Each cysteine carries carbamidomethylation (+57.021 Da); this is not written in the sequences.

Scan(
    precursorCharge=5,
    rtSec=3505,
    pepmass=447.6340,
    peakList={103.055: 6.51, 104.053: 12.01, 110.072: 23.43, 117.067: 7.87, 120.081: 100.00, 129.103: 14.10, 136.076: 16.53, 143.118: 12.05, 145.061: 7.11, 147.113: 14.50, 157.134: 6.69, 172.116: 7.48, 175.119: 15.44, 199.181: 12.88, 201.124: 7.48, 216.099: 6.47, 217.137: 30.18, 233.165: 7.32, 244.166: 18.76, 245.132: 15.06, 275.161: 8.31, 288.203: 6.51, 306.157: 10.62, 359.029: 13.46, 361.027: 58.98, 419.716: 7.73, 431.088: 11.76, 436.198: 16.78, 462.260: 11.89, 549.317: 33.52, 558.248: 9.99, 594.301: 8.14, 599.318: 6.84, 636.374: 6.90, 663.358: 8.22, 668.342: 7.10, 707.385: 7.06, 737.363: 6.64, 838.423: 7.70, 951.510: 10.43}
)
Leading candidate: MLINQHTLIFDGSTNPAHPK
Conf.: 90%
Mods: none | Elemental formula: C99H156N28O29S | Calculated mass: 2233.1314 Da | Mass error: +1.0 ppm | Protein: [Pyruvate dehydrogenase (acetyl-transferring)] kinase isozyme 2, mitochondrial (PDK2, Q15119) | Protein positions: 167-186 | Stretches of unproven order: M1-L2, I3-T7, I9-T14, P16-H18
Fragment matches: 104.053 is Imm-M; 110.072 is Imm-H; 117.067 is internal GS-CO; 120.081 is Imm-F; 129.103 is y1-H2O; 145.061 is internal GS; 147.113 is y1; 216.099 is internal TN; 217.137 is a2; 244.166 is y2; 245.132 is b2; 275.161 is y5++; 306.157 is internal PAH; 419.716 is b7++; 549.317 is y5; 663.358 is y6; 838.423 is b7; 951.510 is b8

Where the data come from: Taxonomy: Homo sapiens. Experimental condition: material: kidney tissue; method: LC-MS/MS, Q Exactive HF. The proteins were cleaved with trypsin. Dissociation method: HCD.